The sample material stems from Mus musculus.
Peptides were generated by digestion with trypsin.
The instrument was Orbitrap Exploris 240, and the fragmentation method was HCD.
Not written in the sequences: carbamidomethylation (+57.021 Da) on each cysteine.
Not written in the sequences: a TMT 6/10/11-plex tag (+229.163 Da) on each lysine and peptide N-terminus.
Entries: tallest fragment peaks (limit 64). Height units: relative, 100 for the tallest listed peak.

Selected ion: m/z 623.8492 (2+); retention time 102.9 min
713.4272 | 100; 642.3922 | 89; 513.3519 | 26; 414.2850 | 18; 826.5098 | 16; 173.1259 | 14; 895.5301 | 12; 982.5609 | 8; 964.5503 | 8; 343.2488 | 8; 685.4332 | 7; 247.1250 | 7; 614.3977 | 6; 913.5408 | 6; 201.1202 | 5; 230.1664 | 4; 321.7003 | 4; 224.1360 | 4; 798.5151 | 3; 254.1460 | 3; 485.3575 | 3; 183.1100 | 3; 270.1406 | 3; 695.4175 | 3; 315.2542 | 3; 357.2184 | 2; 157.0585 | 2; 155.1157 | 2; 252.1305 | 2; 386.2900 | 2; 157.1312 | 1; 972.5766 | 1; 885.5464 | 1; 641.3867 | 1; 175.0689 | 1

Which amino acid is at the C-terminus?
D = aspartate.

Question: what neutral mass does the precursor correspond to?
1245.684 Da = 2 × (m/z − 1.00728).

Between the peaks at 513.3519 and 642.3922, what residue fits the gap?
The separation is 129.0403, consistent with glutamate (E) at residue mass 129.0426.

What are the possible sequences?
LAVEALSSLD
Probability: 99%

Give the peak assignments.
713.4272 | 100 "b5"; 642.3922 | 89 "b4"; 513.3519 | 26 "b3"; 414.2850 | 18 "b2"; 826.5098 | 16 "b6"; 173.1259 | 14 "int. LS-28"; 895.5301 | 12 "b7-18"; 982.5609 | 8 "b8-18"; 964.5503 | 8 "?"; 343.2488 | 8 "b1"; 685.4332 | 7 "a5"; 247.1250 | 7 "y2"; 614.3977 | 6 "a4"; 913.5408 | 6 "b7"; 201.1202 | 5 "int. LS"; 230.1664 | 4 "intact tag"; 321.7003 | 4 "?"; 224.1360 | 4 "?"; 798.5151 | 3 "a6"; 254.1460 | 3 "?"; 485.3575 | 3 "a3"; 183.1100 | 3 "int. LS-18"; 270.1406 | 3 "?"; 695.4175 | 3 "b5-18"; 315.2542 | 3 "a1"; 357.2184 | 2 "?"; 157.0585 | 2 "int. SS-18"; 155.1157 | 2 "?"; 252.1305 | 2 "?"; 386.2900 | 2 "a2"; 157.1312 | 1 "?"; 972.5766 | 1 "?"; 885.5464 | 1 "a7"; 641.3867 | 1 "?"; 175.0689 | 1 "int. SS"

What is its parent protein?
Creatine kinase B-type (Ckb, Q04447), residues 157 to 166.

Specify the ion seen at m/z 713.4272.
The peak at m/z 713.4272 belongs to b5, i.e. the first 5 residues (LAVEA), charge 1+.

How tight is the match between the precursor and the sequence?
The theoretical value, m/z 623.8582, yields a relative error of -14.5 ppm.